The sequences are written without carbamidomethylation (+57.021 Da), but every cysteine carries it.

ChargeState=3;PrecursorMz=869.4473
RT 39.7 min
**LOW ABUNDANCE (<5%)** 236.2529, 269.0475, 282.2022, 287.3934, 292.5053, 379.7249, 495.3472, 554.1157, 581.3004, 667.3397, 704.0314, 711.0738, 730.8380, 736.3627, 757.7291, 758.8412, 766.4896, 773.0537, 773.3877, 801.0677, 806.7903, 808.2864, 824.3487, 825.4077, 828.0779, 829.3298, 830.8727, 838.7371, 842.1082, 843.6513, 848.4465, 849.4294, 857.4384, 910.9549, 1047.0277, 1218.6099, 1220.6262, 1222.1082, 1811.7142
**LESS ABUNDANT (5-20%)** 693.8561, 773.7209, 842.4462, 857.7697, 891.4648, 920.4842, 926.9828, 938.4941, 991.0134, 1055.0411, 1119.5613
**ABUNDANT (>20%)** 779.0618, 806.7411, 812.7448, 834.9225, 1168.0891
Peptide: VATPEQQAIPGQPQPIRETAM[Oxidation]AEK
Reliability: 90%
Elemental formula: C111H184N32O38S
Interpreted peaks: 581.3004 -> y10 2+, 667.3397 -> int(PEQQAI), 693.8561 -> y12 2+, 736.3627 -> b7-H2O, 779.0618 -> y21 3+, 812.7448 -> y22 3+, 825.4077 -> b8, 834.9225 -> y15 2+, 891.4648 -> y16 2+, 920.4842 -> b9-H2O, 926.9828 -> y17 2+, 938.4941 -> b9, 991.0134 -> y18 2+, 1055.0411 -> y19 2+, 1119.5613 -> y20 2+, 1168.0891 -> y21 2+, 1218.6099 -> y22 2+, 1220.6262 -> b12, 1222.1082 -> b23-NH3 2+

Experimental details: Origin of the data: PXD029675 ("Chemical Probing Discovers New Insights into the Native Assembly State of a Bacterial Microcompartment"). Sample source (organism): Salmonella enterica subsp. enterica serovar Typhimurium str. LT2. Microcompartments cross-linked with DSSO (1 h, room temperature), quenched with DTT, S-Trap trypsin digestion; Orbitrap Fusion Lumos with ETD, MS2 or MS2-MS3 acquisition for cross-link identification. Conditions of this sample: strain: LT2; treatment: DSSO cross-linker. Digestion was done with trypsin. Instrument and fragmentation method: Orbitrap Fusion Lumos, CID.